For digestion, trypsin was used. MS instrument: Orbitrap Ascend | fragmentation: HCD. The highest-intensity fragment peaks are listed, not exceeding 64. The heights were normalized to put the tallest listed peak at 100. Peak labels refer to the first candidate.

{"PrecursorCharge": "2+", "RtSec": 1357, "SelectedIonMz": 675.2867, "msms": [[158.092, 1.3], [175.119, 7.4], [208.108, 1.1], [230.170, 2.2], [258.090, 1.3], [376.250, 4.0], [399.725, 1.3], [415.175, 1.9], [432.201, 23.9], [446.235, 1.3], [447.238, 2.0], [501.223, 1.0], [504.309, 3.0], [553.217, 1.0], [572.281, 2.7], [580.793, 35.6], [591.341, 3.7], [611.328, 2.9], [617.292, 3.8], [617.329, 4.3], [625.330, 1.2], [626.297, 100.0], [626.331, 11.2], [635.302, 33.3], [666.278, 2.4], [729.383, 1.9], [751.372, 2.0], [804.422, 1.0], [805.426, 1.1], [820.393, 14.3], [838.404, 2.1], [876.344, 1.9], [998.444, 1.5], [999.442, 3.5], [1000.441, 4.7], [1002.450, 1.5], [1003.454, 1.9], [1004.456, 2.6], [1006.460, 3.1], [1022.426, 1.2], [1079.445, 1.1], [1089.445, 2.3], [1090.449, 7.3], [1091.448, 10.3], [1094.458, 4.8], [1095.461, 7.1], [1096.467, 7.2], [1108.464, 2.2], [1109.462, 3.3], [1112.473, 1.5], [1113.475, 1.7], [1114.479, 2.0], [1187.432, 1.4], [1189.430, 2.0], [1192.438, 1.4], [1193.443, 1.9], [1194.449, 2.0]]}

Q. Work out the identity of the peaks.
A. 175.119 = y1, 432.201 = y3, 376.250 = b1, 504.309 = b2, 591.341 = b3, 751.372 = b4, 158.092 = y1-NH3, 415.175 = y3-NH3, 501.223 = y4-H3PO4, 876.344 = y7-H3PO4, 820.393 = b5-H3PO4, 626.297 = precursor-H3PO4^2, 666.278 = precursor-H2O^2, 258.090 = int(PC[+57.0215])

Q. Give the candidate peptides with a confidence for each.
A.
1) [+304.2071]-AQSC[+57.0215]S[+79.9663]PC[+57.0215]R, probability 99%